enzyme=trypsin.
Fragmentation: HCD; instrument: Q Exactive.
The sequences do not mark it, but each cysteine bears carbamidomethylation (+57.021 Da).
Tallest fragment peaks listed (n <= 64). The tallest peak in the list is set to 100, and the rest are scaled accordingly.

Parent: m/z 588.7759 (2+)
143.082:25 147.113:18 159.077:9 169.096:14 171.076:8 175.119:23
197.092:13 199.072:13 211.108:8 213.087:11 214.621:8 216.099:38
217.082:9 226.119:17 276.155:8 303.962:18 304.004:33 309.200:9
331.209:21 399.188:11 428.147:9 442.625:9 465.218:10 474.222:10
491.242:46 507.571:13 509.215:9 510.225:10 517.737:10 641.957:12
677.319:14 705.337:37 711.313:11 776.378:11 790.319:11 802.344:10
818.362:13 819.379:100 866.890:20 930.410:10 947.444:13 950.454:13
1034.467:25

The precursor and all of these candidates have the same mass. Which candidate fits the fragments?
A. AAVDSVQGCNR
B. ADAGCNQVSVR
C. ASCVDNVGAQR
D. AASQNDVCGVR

Option D.

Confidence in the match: confident
Identified fragments: 819.379 -> y7, 491.242 -> y4, 216.099 -> int. SQ, 705.337 -> y6, 1034.467 -> y9, 143.082 -> b2, 175.119 -> y1, 331.209 -> y3, 947.444 -> y8, 930.410 -> y8-17, 465.218 -> y8-18^2, 517.737 -> y9^2, 474.222 -> y8^2, 159.077 -> int. AS